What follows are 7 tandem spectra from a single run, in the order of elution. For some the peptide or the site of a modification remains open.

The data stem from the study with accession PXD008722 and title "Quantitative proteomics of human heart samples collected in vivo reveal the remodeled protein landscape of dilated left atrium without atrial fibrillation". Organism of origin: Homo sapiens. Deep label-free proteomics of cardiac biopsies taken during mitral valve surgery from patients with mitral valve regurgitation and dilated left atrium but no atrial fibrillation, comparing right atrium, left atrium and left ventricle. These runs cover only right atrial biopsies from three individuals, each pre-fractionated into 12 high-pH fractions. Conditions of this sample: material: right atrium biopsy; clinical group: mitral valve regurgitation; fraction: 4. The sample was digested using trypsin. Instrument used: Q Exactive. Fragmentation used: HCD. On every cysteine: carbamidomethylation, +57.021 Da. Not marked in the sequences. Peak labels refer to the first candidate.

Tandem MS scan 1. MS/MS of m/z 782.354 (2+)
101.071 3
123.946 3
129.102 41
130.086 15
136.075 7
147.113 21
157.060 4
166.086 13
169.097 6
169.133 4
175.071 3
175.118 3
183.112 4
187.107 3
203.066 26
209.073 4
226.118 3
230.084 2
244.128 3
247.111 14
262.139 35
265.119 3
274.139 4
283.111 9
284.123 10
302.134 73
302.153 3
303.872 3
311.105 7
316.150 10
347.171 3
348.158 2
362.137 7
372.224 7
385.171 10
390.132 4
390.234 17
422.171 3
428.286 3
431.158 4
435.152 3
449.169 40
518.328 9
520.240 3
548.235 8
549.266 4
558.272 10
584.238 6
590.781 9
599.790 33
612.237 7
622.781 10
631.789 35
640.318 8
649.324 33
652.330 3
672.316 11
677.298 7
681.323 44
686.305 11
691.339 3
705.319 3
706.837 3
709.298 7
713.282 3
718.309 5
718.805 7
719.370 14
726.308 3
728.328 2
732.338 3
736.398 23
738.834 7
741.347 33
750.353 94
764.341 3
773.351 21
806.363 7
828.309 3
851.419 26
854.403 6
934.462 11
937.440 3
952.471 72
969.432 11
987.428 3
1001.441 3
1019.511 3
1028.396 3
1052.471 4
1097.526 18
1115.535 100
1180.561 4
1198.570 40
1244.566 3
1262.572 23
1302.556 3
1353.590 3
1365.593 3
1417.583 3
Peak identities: 147.113 (y1 +K), 262.139 (y2 +D), 390.234 (y3 +K), 518.328 (y4 +K), 736.398 (y5 +W(diox)), 851.419 (y6 +D), 952.471 (y7 +T), 1115.535 (y8 +Y), 558.272 (y8(2+)), 1262.572 (y9 +M(ox)), 631.789 (y9(2+)), 681.323 (y10(2+) +V), 738.834 (y11(2+) +D), 203.066 (b2 +SD), 302.134 (b3 +V), 449.169 (b4 +M(ox)), 612.237 (b5 +Y), 713.282 (b6 +T), 828.309 (b7 +D), 1302.556 (b10 +W(diox)KK), 1417.583 (b11 +D), 709.298 (b11(2+)), 129.102 (y1-H2O), 130.086 (y1-NH3), 244.128 (y2-H2O), 372.224 (y3-H2O), 719.370 (y5-NH3), 934.462 (y7-H2O), 1097.526 (y8-H2O), 549.266 (y8-H2O(2+)), 1198.570 (y9-CH4SO), 1244.566 (y9-H2O), 599.790 (y9-CH4SO(2+)), 622.781 (y9-H2O(2+)), 649.324 (y10-CH4SO(2+)), 672.316 (y10-H2O(2+)), 706.837 (y11-CH4SO(2+)), 284.123 (b3-H2O), 385.171 (b4-CH4SO), 431.158 (b4-H2O), 548.235 (b5-CH4SO), 1353.590 (b11-CH4SO), 175.071 (a2), 274.139 (a3), 584.238 (a5), 750.353 (precursor-CH4SO(2+)), 773.351 (precursor-H2O(2+)), 247.111 (internal-VM(ox)), 265.119 (internal-YT), 283.111 (internal-M(ox)Y-CO), 311.105 (internal-M(ox)Y), 347.171 (internal-W(diox)K), 362.137 (internal-DVM(ox)), 435.152 (internal-TDW(diox)), 136.075 (immonium Y)
Sequences that fit:
* SDVM(ox)YTDW(diox)KKDK: 0.90

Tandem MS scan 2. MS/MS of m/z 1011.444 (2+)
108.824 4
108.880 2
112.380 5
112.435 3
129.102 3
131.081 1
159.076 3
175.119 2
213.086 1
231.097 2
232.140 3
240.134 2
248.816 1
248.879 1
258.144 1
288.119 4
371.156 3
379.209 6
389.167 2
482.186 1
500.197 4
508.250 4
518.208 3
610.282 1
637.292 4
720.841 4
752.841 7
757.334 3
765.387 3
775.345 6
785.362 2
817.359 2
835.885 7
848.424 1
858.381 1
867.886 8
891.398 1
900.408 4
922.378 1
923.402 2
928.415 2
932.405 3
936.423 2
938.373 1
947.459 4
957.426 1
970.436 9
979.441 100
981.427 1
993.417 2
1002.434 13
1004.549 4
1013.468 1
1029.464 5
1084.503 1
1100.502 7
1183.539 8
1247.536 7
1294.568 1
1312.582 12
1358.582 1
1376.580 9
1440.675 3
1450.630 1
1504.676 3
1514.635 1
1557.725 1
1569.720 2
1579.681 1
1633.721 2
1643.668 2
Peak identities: 175.119 (y1 +R), 232.140 (y2 +G), 379.209 (y3 +F), 508.250 (y4 +E), 637.292 (y5 +E), 765.387 (y6 +K), 928.415 (y7 +M(diox)), 1029.464 (y8 +T), 1100.502 (y9 +A), 1247.536 (y10 +M(ox)), 1376.580 (y11 +E), 1504.676 (y12 +K), 752.841 (y12(2+)), 1633.721 (y13 +E), 817.359 (y13(2+)), 867.886 (y14(2+) +T), 932.405 (y15(2+) +E), 159.076 (b2 +SA), 288.119 (b3 +E), 389.167 (b4 +T), 518.208 (b5 +E), 775.345 (b7 +KE), 922.378 (b8 +M(ox)), 993.417 (b9 +A), 1514.635 (b13), 1643.668 (b14 +E), 1183.539 (y10-CH4SO), 1312.582 (y11-CH4SO), 1440.675 (y12-CH4SO), 720.841 (y12-CH4SO(2+)), 1569.720 (y13-CH4SO), 785.362 (y13-CH4SO(2+)), 835.885 (y14-CH4SO(2+)), 900.408 (y15-CH4SO(2+)), 923.402 (y15-H2O(2+)), 371.156 (b4-H2O), 500.197 (b5-H2O), 757.334 (b7-H2O), 858.381 (b8-CH4SO), 1450.630 (b13-CH4SO), 1579.681 (b14-CH4SO), 131.081 (a2), 979.441 (precursor-CH4SO(2+)), 1002.434 (precursor-H2O(2+))
Sequences that fit:
* SAETEKEM(ox)ATM(diox)KEEFGR: 0.90

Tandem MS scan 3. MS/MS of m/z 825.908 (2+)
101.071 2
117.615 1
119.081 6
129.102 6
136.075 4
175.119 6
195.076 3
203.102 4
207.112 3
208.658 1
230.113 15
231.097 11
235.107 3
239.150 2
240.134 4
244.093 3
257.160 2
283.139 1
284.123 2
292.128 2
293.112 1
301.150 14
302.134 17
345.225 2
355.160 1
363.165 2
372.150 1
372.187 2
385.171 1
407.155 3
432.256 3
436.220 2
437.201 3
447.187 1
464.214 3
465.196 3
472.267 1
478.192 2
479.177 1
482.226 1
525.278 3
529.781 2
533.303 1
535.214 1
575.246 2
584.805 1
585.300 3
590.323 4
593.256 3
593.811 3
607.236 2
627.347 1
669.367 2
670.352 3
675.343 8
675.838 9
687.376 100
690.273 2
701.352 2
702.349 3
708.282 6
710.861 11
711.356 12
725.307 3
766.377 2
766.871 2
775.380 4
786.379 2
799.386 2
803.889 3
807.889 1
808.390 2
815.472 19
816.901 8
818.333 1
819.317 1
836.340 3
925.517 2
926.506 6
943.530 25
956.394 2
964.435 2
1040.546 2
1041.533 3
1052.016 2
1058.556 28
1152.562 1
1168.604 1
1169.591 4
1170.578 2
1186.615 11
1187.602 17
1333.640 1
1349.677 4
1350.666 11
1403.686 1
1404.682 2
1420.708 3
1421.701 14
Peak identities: 175.119 (y1 +R), 345.225 (y3 +GL), 432.256 (y4 +S), 533.303 (y5 +T), 590.323 (y6 +G), 687.376 (y7 +P), 815.472 (y8 +K), 943.530 (y9 +Q), 472.267 (y9(2+)), 1058.556 (y10 +D), 529.781 (y10(2+)), 1187.602 (y11 +Q(deam)), 1350.666 (y12 +Y), 675.838 (y12(2+)), 1421.701 (y13 +A), 711.356 (y13(2+)), 775.380 (y14(2+) +Q), 230.113 (b2 +TQ), 301.150 (b3 +A), 464.214 (b4 +Y), 593.256 (b5 +Q(deam)), 708.282 (b6 +D), 836.340 (b7 +Q), 964.435 (b8 +K), 669.367 (y7-H2O), 670.352 (y7-NH3), 925.517 (y9-H2O), 926.506 (y9-NH3), 1040.546 (y10-H2O), 1041.533 (y10-NH3), 1169.591 (y11-H2O), 1170.578 (y11-NH3), 585.300 (y11-H2O(2+)), 1333.640 (y12-NH3), 1403.686 (y13-H2O), 1404.682 (y13-NH3), 702.349 (y13-H2O(2+)), 766.377 (y14-H2O(2+)), 766.871 (y14-NH3(2+)), 283.139 (b3-H2O), 284.123 (b3-NH3), 447.187 (b4-NH3), 575.246 (b5-H2O), 690.273 (b6-H2O), 818.333 (b7-H2O), 819.317 (b7-NH3), 436.220 (a4), 816.901 (precursor-H2O(2+)), 207.112 (internal-AY-CO), 235.107 (internal-AY), 244.093 (internal-DQ), 257.160 (internal-QK), 293.112 (internal-YQ(deam)), 363.165 (internal-QAY), 372.187 (internal-DQK), 479.177 (internal-AYQ(deam)D), 101.071 (immonium Q), 136.075 (immonium Y)
Sequences that fit:
* TQAYQ(deam)DQKPGTSGLR: 0.30
* TQ(deam)AYQDQKPGTSGLR: 0.25

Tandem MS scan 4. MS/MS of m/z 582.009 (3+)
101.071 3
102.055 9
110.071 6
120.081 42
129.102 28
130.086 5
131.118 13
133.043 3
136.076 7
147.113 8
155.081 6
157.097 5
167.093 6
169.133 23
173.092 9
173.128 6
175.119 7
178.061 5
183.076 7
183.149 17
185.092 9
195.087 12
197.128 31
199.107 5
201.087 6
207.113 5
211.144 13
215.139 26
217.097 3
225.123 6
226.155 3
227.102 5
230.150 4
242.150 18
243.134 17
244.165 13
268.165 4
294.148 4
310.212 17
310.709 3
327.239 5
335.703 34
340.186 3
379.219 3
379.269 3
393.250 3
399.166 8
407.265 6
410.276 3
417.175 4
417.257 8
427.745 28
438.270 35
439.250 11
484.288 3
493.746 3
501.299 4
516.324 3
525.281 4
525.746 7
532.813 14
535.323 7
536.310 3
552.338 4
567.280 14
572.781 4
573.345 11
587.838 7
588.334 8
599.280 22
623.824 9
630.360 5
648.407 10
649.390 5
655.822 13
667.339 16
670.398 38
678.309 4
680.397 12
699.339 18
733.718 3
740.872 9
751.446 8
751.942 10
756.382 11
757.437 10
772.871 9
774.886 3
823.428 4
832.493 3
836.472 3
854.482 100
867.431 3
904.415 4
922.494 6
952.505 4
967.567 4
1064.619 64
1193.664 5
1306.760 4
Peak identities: 175.119 (y1 +R), 417.257 (y4 +GGK), 516.324 (y5 +V), 573.345 (y6 +G), 670.398 (y7 +P), 335.703 (y7(2+)), 757.437 (y8 +S), 379.219 (y8(2+)), 854.482 (y9 +P), 427.745 (y9(2+)), 967.567 (y10 +L), 484.288 (y10(2+)), 1064.619 (y11 +P), 532.813 (y11(2+)), 1193.664 (y12 +Q(deam)), 751.942 (y15(2+) +PVL), 242.150 (b2 +LQ), 438.270 (b4 +PV), 680.397 (b6 +LQ(deam)), 836.472 (y9-H2O), 588.334 (y12-H2O(2+)), 225.123 (b2-NH3), 410.276 (a4), 310.212 (internal-PVL), 340.186 (internal-LQ(deam)P), 536.310 (internal-PVLQ(deam)P), 649.390 (internal-PVLQ(deam)PL), 101.071 (immonium Q)
Sequences that fit:
* LQPVLQ(deam)PLPSPGVGGKR: 0.75
* LQ(deam)PVLQPLPSPGVGGKR: 0.20

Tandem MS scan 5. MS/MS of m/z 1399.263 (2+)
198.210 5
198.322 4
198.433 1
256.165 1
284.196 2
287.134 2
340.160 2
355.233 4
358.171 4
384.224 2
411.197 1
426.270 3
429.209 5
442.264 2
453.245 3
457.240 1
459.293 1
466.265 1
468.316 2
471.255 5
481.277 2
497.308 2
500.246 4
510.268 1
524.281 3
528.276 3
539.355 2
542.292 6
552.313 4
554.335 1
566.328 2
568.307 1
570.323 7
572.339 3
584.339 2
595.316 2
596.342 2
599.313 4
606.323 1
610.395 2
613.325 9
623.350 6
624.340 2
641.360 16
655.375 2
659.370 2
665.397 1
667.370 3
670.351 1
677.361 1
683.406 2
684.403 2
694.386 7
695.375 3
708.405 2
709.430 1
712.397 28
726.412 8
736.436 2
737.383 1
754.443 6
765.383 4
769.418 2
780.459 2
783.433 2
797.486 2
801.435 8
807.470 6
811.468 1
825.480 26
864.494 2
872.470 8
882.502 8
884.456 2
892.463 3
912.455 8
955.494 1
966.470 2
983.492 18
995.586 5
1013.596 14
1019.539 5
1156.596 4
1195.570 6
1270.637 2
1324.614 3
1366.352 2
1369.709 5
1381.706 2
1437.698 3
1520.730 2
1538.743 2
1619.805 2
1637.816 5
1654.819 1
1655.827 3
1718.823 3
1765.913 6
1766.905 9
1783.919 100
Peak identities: 384.224 (b5), 471.255 (b6 +S), 584.339 (b7 +L), 655.375 (b8 +A), 712.397 (b9 +G), 623.350 (b14(2+)), 864.494 (b19(2+)), 453.245 (b6-H2O), 566.328 (b7-H2O), 694.386 (b9-H2O), 684.403 (a9)
Sequences that fit:
* AGLAASLAGPHSIVGRAVVVHAGEDDLGR picked at isotope +2: 0.50
* QASLAADFSITQFKHLGRLLMVHGR picked at isotope +1: 0.10

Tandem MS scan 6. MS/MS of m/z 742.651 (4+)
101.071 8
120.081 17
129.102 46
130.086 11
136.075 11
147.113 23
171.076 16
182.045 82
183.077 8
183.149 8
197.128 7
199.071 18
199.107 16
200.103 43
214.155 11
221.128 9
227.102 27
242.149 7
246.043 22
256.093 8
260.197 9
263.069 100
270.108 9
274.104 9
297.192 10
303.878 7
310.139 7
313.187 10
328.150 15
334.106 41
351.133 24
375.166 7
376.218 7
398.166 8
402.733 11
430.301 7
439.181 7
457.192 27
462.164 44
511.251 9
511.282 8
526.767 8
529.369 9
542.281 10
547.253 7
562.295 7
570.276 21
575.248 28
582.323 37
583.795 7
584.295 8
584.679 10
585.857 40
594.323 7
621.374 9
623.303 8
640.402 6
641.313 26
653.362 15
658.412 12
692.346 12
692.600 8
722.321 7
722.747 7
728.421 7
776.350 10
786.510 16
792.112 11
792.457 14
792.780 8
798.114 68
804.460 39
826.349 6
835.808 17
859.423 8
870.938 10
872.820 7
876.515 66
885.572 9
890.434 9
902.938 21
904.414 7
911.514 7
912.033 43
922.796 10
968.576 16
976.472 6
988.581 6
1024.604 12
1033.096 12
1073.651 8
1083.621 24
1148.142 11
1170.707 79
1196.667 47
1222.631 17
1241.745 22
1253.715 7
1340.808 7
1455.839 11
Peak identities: 147.113 (y1 +K), 260.197 (y2 +L), 430.301 (y4 +GL), 529.369 (y5 +V), 658.412 (y6 +E), 786.510 (y7 +K), 885.572 (y8 +V), 1073.651 (y10 +ST), 1170.707 (y11 +P), 585.857 (y11(2+)), 1241.745 (y12 +A), 621.374 (y12(2+)), 1340.808 (y13 +V), 1455.839 (y14 +D), 728.421 (y14(2+)), 876.515 (y17(2+) +PAK), 584.679 (y17(3+)), 912.033 (y18(2+) +A), 968.576 (y19(2+) +I), 1033.096 (y20(2+) +E), 1083.621 (y21(2+) +T), 722.747 (y21(3+)), 1148.142 (y22(2+) +E), 1196.667 (y23(2+) +P), 798.114 (y23(3+)), 835.808 (y24(3+) +L), 263.069 (b2 +DM(ox)), 334.106 (b3 +A), 462.164 (b4 +Q), 575.248 (b5 +L), 129.102 (y1-H2O), 130.086 (y1-NH3), 640.402 (y6-H2O), 199.071 (b2-CH4SO), 270.108 (b3-CH4SO), 398.166 (b4-CH4SO), 511.251 (b5-CH4SO), 547.253 (a5), 199.107 (internal-PE-CO), 200.103 (internal-AQ), 214.155 (internal-QL-CO), 227.102 (internal-PE), 242.149 (internal-QL), 297.192 (internal-PAK), 310.139 (internal-PET-H2O), 313.187 (internal-AQL), 328.150 (internal-PET), 457.192 (internal-PETE), 570.276 (internal-PETEI), 582.323 (internal-PAKDVA), 641.313 (internal-PETEIA), 101.071 (immonium Q)
Sequences that fit:
* DM(ox)AQLPETEIAPAKDVAPSTVKEVGLLK picked at isotope +1: 0.99

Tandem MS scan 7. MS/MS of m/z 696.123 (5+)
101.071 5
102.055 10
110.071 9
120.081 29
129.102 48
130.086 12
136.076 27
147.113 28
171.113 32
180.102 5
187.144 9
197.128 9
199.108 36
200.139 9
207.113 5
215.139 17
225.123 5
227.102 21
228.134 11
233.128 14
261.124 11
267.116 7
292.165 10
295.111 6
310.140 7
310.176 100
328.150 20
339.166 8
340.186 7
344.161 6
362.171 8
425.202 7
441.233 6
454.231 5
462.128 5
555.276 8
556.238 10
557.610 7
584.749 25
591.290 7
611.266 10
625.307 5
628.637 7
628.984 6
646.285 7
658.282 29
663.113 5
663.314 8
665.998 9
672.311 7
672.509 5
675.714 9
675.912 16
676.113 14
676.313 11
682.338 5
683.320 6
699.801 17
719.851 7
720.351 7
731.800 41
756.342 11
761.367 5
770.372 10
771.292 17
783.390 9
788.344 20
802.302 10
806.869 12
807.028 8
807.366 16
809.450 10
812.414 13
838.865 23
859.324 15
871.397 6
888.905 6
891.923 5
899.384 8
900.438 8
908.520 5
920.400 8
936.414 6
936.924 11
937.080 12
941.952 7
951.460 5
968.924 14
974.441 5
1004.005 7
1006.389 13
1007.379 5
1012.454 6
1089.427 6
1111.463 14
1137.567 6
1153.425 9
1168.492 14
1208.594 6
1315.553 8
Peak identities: 147.113 (y1 +K), 310.176 (y2 +Y), 425.202 (y3 +D), 611.266 (y5 +GE), 771.292 (y6 +C), 899.384 (y7 +K), 1111.463 (y9 +PD), 556.238 (y9(2+)), 1168.492 (y10 +G), 584.749 (y10(2+)), 1315.553 (y11 +F), 658.282 (y11(2+)), 731.800 (y12(2+) +M(ox)), 788.344 (y13(2+) +I), 838.865 (y14(2+) +T), 920.400 (y15(2+) +Y), 968.924 (y16(2+) +P), 646.285 (y16(3+)), 974.441 (y24(3+)), 1012.454 (y25(3+) +N), 675.714 (y28(5+) +PEL), 199.108 (b2 +TP), 328.150 (b3 +E), 441.233 (b4 +L), 555.276 (b5 +N), 783.390 (b7 +LD), 719.851 (b12(2+)), 770.372 (b13(2+) +T), 900.438 (b15(2+) +PY), 129.102 (y1-H2O), 130.086 (y1-NH3), 292.165 (y2-H2O), 699.801 (y12-CH4SO(2+)), 756.342 (y13-CH4SO(2+)), 806.869 (y14-CH4SO(2+)), 936.924 (y16-CH4SO(2+)), 310.140 (b3-H2O), 761.367 (b13-H2O(2+)), 891.923 (b15-NH3(2+)), 941.952 (b16-H2O(2+)), 171.113 (a2), 187.144 (internal-TI-CO), 197.128 (internal-TI-H2O), 200.139 (internal-LN-CO), 215.139 (internal-TI), 227.102 (internal-PE), 228.134 (internal-LN), 233.128 (internal-PY-CO), 261.124 (internal-PY), 267.116 (internal-M(ox)F-CO), 295.111 (internal-M(ox)F), 340.186 (internal-PEL), 344.161 (internal-TPY-H2O), 362.171 (internal-TPY), 454.231 (internal-PELN), 462.128 (internal-CGED), 682.338 (internal-PELNLD), 101.071 (immonium Q), 102.055 (immonium E), 110.071 (immonium H), 120.081 (immonium F), 136.076 (immonium Y), 675.912 (y28(5+) isotope), 676.113 (y28(5+) 2nd isotope), 676.313 (y28(5+) 3rd isotope), 720.351 (b12(2+) isotope), 807.366 (y14-CH4SO(2+) isotope)
Sequences that fit:
* TPELNLDQFHDKTPYTIM(ox)FGPDKCGEDYK picked at isotope +1: 0.99